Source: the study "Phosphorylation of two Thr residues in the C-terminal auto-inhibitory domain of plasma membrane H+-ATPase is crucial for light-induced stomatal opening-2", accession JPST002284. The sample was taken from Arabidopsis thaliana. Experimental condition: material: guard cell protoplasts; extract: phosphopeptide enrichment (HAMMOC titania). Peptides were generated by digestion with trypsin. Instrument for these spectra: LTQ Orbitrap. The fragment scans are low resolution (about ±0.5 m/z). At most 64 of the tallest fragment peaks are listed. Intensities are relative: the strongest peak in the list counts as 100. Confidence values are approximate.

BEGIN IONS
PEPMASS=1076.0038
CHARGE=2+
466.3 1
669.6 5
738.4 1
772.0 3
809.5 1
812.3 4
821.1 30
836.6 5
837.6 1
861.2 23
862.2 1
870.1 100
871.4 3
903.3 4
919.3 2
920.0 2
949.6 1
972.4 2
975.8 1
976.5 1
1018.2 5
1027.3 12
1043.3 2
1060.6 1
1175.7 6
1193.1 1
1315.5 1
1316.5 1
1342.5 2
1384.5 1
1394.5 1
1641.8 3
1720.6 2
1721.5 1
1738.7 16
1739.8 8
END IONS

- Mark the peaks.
  669.6  y6
836.6  y7
949.6  y8
1175.7  y10
1641.8  y14
1738.7  y15
870.1  y15++
919.3  y16++
976.5  b9
738.4  y7-H3PO4
812.3  y14-H2O++
1720.6  y15-H2O
821.1  y15-H3PO4++
861.2  y15-H2O++
1027.3  precursor-H3PO4++
837.6  y7 isotope
1721.5  y15-H2O isotope

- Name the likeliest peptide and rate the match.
  * VTLVPPSDS(ph)PELS(ph)PINTPK (0.85)
* VTLVPPSDS(ph)PELSPINT(ph)PK (0.10)

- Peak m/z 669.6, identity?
  Peak at m/z 669.6, assigned y6: the last 6 residues (PINTPK), charge 1+.